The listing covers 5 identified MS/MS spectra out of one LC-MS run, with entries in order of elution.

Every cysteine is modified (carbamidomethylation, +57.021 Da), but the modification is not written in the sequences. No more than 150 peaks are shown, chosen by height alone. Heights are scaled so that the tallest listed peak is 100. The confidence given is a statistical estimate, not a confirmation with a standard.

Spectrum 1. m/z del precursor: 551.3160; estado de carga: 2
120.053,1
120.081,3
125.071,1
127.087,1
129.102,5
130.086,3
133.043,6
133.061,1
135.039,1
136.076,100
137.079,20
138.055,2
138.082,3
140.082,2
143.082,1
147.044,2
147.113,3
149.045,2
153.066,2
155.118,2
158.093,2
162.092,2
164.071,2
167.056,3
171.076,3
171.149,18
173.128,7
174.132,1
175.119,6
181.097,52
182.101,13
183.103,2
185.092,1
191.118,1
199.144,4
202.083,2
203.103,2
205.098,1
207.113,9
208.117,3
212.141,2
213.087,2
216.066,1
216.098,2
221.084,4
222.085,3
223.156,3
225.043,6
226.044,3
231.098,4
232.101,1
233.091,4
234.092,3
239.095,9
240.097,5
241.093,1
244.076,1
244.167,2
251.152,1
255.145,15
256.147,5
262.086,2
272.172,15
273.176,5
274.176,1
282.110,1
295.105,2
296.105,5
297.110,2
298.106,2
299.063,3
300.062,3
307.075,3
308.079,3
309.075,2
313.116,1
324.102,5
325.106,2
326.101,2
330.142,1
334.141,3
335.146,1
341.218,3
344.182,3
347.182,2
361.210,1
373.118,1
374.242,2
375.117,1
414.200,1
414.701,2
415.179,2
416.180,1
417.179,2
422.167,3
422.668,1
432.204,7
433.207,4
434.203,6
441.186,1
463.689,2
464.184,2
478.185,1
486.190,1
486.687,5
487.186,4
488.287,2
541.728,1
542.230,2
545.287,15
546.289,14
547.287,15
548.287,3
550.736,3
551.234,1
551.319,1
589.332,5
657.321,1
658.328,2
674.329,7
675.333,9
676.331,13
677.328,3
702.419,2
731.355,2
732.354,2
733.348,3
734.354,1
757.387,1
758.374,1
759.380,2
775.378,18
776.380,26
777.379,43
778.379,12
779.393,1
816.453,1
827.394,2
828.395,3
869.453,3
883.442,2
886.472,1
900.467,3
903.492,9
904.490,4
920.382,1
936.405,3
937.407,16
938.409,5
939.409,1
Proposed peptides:
- VVSNLTNNIK | 90%
Fragment annotation: a2 171.149, y8 903.492, y1-H2O 129.102, y5 589.332, b2 199.144, y8 isotope 904.490, y1 147.113, y1-NH3 130.086, y3 374.242, y6 702.419, y4 488.287, y8-NH3 886.472, y7 816.453, p++ 551.319
Another precursor seems to contribute: YCTELCPR (2+), giving y1 175.119, y2 272.172, b2 324.102, y3 432.204, y4 545.287, y5 674.329, y6 775.378

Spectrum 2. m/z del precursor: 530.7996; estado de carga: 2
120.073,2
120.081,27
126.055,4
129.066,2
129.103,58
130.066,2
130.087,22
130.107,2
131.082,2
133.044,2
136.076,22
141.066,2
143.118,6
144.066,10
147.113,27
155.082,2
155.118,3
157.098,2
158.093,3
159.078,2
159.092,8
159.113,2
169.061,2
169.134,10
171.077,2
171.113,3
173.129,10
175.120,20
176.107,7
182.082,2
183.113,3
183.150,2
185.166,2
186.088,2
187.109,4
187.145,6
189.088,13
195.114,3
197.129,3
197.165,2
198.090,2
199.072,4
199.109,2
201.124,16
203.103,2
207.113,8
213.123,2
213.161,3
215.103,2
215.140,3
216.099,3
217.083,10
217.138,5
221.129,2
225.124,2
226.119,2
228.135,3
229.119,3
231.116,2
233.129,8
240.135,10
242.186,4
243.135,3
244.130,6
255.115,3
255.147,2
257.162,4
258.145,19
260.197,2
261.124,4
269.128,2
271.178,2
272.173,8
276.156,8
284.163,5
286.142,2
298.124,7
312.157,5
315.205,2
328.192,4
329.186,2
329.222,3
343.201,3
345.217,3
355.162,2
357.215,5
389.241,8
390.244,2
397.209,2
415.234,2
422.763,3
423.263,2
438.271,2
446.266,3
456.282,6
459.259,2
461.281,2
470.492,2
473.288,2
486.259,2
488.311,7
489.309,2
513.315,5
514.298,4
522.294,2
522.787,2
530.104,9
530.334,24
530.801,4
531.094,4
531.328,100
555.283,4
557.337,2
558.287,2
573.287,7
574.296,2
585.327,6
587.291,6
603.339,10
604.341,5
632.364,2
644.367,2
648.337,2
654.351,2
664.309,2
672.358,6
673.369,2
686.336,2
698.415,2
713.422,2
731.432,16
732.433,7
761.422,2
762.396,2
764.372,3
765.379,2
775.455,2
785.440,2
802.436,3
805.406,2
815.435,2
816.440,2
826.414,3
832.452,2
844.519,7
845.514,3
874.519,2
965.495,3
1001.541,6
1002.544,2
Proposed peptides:
- DTIKDVLEK | 99%
Fragment annotation: y1-H2O 129.103, y1 147.113, y1-NH3 130.087, y2-H2O 258.145, y6 731.432, a2 189.088, y5 603.339, b2 217.083, y2 276.156, y3 389.241, y6 isotope 732.433, y4 488.311, b5 573.287, y7 844.519, internal-IKDV 456.282, b6 672.358, y5-H2O 585.327, b3-H2O 312.157, y6-H2O++ 357.215, y5 isotope 604.341, p++ 530.801, b2-H2O 199.072, b5-H2O 555.283, internal-KDV 343.201, y7++ 422.763, y6-H2O 713.422, y8++ 473.288, y1-H2O isotope 130.107, b5 isotope 574.296, b6-H2O 654.351, a6 644.367, y7++ isotope 423.263, b7 785.440, y3 isotope 390.244

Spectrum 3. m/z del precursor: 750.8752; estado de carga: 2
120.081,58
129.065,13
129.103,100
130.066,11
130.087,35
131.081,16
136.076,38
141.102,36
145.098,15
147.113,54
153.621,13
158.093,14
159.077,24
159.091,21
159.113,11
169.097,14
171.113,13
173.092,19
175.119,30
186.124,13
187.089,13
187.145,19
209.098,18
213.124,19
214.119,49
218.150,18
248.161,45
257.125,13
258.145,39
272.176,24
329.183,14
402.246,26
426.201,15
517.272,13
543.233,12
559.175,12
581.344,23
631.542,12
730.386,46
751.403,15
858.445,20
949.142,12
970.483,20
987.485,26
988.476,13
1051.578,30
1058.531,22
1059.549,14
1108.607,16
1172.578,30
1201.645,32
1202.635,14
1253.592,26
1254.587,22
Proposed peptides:
- SAVANAENNLDLNR | 99%
Fragment annotation: b3 258.145, y10 1172.578, y1 175.119, y8 987.485, y3 402.246, b2 159.077, y9 1058.531, y7 858.445, a2 131.081, b5-NH3 426.201, y1-NH3 158.093, b4 329.183, internal-ANA 257.125, y4 517.272

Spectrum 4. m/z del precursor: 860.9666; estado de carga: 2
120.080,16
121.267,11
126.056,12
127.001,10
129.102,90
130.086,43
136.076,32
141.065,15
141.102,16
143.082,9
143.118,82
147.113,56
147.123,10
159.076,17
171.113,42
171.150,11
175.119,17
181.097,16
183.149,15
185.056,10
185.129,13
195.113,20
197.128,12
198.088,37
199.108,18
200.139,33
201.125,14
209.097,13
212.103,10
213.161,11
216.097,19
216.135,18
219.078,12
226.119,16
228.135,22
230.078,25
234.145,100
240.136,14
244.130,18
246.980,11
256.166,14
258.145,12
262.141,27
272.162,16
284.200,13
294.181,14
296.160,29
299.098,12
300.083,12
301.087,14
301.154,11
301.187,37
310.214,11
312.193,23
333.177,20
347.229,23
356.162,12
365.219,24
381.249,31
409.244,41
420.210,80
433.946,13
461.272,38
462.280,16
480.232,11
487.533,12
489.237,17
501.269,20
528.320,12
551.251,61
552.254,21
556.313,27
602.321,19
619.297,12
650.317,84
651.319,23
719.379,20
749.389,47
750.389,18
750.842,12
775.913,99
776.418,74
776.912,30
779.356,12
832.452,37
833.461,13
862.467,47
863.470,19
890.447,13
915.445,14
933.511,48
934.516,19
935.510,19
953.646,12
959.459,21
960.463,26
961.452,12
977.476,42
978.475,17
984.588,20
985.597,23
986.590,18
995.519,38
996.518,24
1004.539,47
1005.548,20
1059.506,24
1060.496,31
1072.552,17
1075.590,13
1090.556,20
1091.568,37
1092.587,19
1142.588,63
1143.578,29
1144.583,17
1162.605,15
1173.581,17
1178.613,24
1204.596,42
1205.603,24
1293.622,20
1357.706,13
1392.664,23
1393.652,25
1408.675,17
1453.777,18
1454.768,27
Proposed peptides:
- VAPPTIFYGNSINISK | 99%
Fragment annotation: y2 234.145, y14++ 775.913, y1-H2O 129.102, a2 143.118, y14++ isotope 776.418, y10 1142.588, y1 147.113, y1-NH3 130.086, b2 171.113, internal-PPTI 409.244, y9 995.519, y4 461.272, y8 832.452, imm(Y) 136.076, y14++ 2nd isotope 776.912, internal-PPT 296.160, internal-PPTIF 556.313, y9 isotope 996.518, b4 365.219, internal-PTI 312.193, y3 347.229, internal-PPTIFY 719.379, y13 1453.777, y2-H2O 216.135, imm(F) 120.080, internal-PTI-H2O 294.181, y8 isotope 833.461

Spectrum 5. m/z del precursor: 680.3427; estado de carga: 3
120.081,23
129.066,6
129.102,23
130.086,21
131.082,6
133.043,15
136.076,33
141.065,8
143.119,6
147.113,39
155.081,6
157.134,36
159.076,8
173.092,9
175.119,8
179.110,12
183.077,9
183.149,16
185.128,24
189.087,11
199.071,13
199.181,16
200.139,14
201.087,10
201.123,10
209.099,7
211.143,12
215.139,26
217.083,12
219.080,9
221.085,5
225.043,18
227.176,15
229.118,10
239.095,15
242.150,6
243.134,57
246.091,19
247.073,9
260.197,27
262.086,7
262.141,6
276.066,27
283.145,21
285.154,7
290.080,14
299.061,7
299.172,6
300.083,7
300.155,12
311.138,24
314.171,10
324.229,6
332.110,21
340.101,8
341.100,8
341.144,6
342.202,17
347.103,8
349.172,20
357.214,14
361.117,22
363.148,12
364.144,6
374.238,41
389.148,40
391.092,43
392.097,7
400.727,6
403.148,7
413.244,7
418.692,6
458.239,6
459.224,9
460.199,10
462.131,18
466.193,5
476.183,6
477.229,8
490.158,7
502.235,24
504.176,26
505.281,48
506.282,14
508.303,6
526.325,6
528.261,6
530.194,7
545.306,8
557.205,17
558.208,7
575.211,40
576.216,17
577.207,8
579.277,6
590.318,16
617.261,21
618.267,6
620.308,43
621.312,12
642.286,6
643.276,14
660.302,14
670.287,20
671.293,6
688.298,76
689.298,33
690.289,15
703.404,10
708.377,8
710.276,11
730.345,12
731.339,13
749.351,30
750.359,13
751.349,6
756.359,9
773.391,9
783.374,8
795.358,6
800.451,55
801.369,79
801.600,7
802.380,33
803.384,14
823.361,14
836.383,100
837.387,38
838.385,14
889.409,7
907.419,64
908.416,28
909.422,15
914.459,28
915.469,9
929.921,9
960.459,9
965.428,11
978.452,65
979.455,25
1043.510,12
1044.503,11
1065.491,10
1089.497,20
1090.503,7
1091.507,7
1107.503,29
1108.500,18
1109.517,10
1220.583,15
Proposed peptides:
- YFIVNALECEPLLQSDK | 99%
Fragment annotation: y7 800.451, b4-H2O 505.281, b5-NH3 620.308, y1 147.113, imm(Y) 136.076, b2 311.138, imm(F) 120.081, y1-H2O 129.102, y1-NH3 130.086, a2 283.145, y3 349.172, y5 590.318, imm(C(cam)) 133.043, b4-H2O isotope 506.282, b5-NH3 isotope 621.312, y6 703.404, y4-NH3 460.199, y4-H2O 459.224, b6 708.377, y4 477.229, y7++ 400.727, y2 262.141

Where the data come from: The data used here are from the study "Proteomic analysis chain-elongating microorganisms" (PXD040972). Cleaved with trypsin. Spectra were acquired by HCD fragmentation; the instrument was Q Exactive.